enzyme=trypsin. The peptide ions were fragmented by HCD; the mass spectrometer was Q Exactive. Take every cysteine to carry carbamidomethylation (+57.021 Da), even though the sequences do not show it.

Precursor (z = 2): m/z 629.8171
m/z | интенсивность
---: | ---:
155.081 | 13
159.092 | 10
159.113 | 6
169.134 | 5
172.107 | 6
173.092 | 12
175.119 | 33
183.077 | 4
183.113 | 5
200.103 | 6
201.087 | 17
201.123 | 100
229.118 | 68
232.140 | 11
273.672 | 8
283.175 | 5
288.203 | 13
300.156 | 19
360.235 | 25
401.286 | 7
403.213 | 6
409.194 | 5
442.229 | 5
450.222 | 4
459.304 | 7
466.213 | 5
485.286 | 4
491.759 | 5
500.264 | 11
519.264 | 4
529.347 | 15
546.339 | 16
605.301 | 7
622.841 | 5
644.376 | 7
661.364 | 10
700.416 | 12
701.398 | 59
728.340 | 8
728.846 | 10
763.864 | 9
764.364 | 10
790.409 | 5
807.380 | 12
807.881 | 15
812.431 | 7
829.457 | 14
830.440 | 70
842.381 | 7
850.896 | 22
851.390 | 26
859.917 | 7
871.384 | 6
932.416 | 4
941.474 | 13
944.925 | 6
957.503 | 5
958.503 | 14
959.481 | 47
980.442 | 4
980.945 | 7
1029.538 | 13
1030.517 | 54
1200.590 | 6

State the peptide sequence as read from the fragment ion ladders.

Precursor neutral mass is 1257.620 Da (m/z 629.8171, charge state 2+).

y fragments, read from the C-terminus, starting with one water and one proton (19.018):
y1 175.119: +156.101 = R
y2 288.203: +113.084 = L/I
y3 401.286: +113.083 = L/I
y5 644.376: +243.090 = possibly D + Q, or E + N, or G + W (order not shown)
y6 701.398: +57.022 = G
y7 830.440: +129.042 = E
y8 959.481: +129.041 = maybe E
y9 1030.517: +71.036 = A
What remains between the final y ion and the whole peptide (MH+)? 228.11 = possibly D + L/I, or E + V, or M + P (order not shown)

b series, N-terminal end first, starting from the mass of a proton (1.007):
b2 229.118: +228.111 = possibly D + L/I, or E + V, or M + P (order not shown)
b3 300.156: +71.038 = A

That gives <gap 228.111>A<gap 129.041>EG<gap 243.090>LLR; these steps do not settle the rest. Read L as L or I.

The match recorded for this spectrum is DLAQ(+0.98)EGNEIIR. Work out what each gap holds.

- DL: calculated 228.111, observed 228.111
- Q(+0.98): calculated 129.043, observed 129.041
- NE: calculated 243.086, observed 243.090
Its calculated mass is 1257.620 Da, and the precursor gives 1257.620.

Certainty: very strong, 99%
Labelled peaks:
* 201.123 = a2
* 830.440 = y7
* 229.118 = b2
* 701.398 = y6
* 1030.517 = y9
* 959.481 = y8
* 175.119 = y1
* 300.156 = b3
* 201.087 = internal AQ(+0.98)
* 288.203 = y2
* 941.474 = y8-H2O
* 173.092 = internal AQ(+0.98)-CO
* 644.376 = y5
* 401.286 = y3
* 812.431 = y7-H2O